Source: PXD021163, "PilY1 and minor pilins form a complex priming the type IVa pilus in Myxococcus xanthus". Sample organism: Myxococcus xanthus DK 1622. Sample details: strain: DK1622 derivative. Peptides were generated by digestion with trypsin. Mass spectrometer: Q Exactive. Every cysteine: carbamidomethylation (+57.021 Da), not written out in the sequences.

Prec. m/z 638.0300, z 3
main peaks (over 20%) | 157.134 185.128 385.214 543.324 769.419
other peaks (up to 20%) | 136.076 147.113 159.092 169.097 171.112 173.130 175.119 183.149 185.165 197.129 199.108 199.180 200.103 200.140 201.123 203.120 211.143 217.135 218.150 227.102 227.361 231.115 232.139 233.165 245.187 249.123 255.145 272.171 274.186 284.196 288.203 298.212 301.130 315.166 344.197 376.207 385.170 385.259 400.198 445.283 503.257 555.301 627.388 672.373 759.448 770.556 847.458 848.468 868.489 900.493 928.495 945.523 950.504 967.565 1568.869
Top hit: ALLFTVNWVVPESALPR (almost certain, 99%)
Modified residues: none
Precursor error: +3.3 ppm
Cleavages seen: 12 of 16
Protein match: Desaturase (MXAN_2696, Q1D8W0)
Location: 340-356
Measured neutral mass: 1911.068 Da
Residues the ladder does not order: A1-L2, T5-N7, S13-A14
Fragment assignments: 157.134 (a2), 159.092 (immonium W), 173.130 (TV-CO internal), 175.119 (y1), 183.149 (LP-CO internal), 185.128 (b2), 197.129 (VP internal), 199.108 (PE-CO internal), 201.123 (TV internal), 211.143 (LP internal), 227.102 (PE internal), 231.115 (FT-H2O internal), 249.123 (FT internal), 255.145 (y2-NH3), 272.171 (y2), 298.212 (b3), 301.130 (NW internal), 315.166 (TVN internal), 376.207 (y7-H2O^2), 385.170 (PESA internal), 385.214 (y7^2), 385.259 (y3), 400.198 (VNW internal), 445.283 (b4), 543.324 (y5), 627.388 (b6-H2O), 672.373 (y6), 759.448 (b7), 769.419 (y7), 868.489 (y8), 928.495 (b8-NH3), 945.523 (b8), 967.565 (y9)